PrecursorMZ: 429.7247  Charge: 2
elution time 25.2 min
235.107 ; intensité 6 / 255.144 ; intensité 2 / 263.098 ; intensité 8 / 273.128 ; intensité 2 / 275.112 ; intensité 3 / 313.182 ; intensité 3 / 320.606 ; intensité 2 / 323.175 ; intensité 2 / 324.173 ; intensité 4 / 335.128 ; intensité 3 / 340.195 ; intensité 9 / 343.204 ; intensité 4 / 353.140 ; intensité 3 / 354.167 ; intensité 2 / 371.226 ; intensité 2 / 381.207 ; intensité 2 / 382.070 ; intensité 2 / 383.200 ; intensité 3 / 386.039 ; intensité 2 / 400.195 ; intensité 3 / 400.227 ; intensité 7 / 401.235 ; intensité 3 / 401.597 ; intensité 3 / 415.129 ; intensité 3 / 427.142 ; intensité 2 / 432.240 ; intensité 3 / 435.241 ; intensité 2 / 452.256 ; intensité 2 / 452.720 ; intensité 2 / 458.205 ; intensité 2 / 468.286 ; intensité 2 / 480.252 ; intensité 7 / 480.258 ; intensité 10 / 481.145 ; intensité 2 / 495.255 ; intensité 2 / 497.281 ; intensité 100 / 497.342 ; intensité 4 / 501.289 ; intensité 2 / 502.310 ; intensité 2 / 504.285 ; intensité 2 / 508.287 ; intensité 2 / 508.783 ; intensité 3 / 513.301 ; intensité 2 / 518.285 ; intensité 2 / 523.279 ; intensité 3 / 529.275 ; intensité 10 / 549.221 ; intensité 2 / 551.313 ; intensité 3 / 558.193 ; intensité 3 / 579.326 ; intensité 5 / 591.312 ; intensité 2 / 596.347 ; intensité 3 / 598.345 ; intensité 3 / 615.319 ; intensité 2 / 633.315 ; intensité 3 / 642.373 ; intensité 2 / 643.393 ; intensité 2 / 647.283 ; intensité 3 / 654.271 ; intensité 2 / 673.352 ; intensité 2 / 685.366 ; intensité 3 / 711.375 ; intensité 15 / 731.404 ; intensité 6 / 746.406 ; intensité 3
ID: FDVPGPAR
Confidence: firm
Alternatives: none close
Calculated mass: 857.4396 Da
Intensity explained: 51%
Cleavages seen: 5 of 7
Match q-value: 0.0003
Protein: Heme:hemopexin-binding protein (CCNA_00639, A0A0H3C583)
Residues: 485-492
Protein's organism: Caulobacter vibrioides
Neutral mass: 857.435 Da
Matched peaks:
- a2, 235.107
- b2, 263.098
- y3, 343.204
- y4-NH3, 383.200
- y4, 400.227
- y5-NH3, 480.258
- y5, 497.281
- y6-NH3, 579.326
- y6, 596.347
- y7, 711.375

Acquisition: Origin (species): Caulobacter vibrioides NA1000. Experimental condition: strain: NA1000; medium: PYE. Peptides were produced with trypsin as the protease. The spectra were recorded on timsTOF Pro.